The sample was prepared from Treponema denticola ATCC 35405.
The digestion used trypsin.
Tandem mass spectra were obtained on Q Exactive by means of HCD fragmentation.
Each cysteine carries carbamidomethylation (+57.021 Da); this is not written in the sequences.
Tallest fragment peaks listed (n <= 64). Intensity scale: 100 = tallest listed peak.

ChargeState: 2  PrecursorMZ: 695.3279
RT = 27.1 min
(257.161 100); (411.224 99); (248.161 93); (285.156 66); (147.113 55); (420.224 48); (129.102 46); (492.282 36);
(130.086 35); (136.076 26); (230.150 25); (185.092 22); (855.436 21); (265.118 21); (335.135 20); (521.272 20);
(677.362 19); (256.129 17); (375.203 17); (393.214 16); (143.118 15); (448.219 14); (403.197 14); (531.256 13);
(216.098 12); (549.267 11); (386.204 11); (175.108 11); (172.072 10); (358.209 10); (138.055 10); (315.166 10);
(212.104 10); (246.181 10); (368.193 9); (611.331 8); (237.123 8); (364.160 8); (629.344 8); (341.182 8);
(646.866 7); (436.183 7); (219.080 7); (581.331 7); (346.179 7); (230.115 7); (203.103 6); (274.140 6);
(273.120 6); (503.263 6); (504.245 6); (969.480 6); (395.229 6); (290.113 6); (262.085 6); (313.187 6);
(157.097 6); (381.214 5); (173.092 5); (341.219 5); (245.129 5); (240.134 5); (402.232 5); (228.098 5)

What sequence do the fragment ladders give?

Neutral mass 1388.641 Da (precursor m/z 695.3279, 2+).

Stepping through the y ions from the C-terminus, beginning from water plus a proton (19.018):
y1 147.113: +128.095 = K
y2 248.161: +101.048 = T
y3 395.229: +147.068 = F
y4 492.282: +97.053 = P
y5 629.344: +137.062 = H
y7 855.436: +226.092 = maybe E + P; order not shown
y8 969.480: +114.044 = N
Gap from the last y ion to MH+: 420.17 = a gap, not read here

b ladder, starting at 1.007 for a proton, read from the N-terminus:
b2 203.103: +202.096 = maybe A + M, or T + T; order not shown
b3 274.140: +71.037 = A

b 274.140 plus y 969.480 differs from the neutral mass plus two protons by 147.04 = M(+15.99)

Partial sequence: [202.096 Da]AM[+15.9949]N[226.092 Da]HPFTK.

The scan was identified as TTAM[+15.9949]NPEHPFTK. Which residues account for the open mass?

202.096 Da is TT, whose residues add up to 202.095.
226.092 Da is PE, whose residues add up to 226.095.
The peptide's calculated mass is 1388.639 Da.

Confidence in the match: 0.99
Labelled peaks:
y1	147.113
y2	248.161
y3	395.229
y4	492.282
y5	629.344
y7	855.436
y8	969.480
b2	203.103
b3	274.140
y1-18	129.102
y1-17	130.086
y2-18	230.150
y5-18	611.331
b2-18	185.092
b3-18	256.129
a2	175.108
PFT internal	346.179
PEH internal	364.160